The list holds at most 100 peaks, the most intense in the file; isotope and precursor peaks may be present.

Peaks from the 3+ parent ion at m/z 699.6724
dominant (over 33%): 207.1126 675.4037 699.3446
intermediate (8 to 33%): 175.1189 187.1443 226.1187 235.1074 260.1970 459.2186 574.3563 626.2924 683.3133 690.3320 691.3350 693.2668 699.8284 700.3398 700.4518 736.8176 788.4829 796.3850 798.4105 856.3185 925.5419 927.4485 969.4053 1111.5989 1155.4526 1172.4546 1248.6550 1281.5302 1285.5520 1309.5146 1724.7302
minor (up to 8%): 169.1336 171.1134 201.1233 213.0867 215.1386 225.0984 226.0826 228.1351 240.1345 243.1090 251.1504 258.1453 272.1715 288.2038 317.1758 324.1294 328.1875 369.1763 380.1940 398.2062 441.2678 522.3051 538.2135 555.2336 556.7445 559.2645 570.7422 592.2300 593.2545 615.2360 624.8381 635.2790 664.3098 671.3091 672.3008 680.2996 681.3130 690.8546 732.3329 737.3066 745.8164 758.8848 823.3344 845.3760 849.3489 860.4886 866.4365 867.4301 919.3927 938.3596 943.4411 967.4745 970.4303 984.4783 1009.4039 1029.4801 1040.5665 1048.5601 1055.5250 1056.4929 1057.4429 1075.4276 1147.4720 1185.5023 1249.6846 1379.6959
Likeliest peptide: YAMNTHMHADHITGSGLLK 99%
Molecular formula: C90H141N27O27S2 | Theoretical neutral mass: 2095.9932 Da | Mass error: +1.1 ppm | Precursor neutral mass: 2095.995 Da | Order taken from the database: N4-T5, G14-G16, L18-K19
Identified fragments: 187.1443 = y3^2, 207.1126 = a2, 235.1074 = b2, 240.1345 = SGL-18 internal, 258.1453 = SGL internal, 260.1970 = y2, 324.1294 = HAD internal, 574.3563 = y6, 624.8381 = y12^2, 675.4037 = y7, 758.8848 = y14^2, 788.4829 = y8, 849.3489 = b7, 866.4365 = y16^2, 919.3927 = b17^2, 925.5419 = y9, 967.4745 = y18^2, 1040.5665 = y10, 1057.4429 = b9, 1111.5989 = y11, 1155.4526 = b10-17, 1172.4546 = b10, 1248.6550 = y12, 1281.5302 = a11, 1309.5146 = b11, 1379.6959 = y13, 1724.7302 = b16

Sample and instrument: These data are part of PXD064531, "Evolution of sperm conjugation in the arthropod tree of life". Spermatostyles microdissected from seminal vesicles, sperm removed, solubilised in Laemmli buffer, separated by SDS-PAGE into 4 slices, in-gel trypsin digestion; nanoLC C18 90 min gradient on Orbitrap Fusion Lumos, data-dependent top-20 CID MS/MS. Conditions of this sample: organism: Cuerna striata; material: spermatostyles (pooled from several males); extract: SDS-PAGE gel slice, in-gel tryptic digest; fraction: gel slice 2. The digest was prepared with trypsin. The experiment used Orbitrap Fusion Lumos as its mass spectrometer.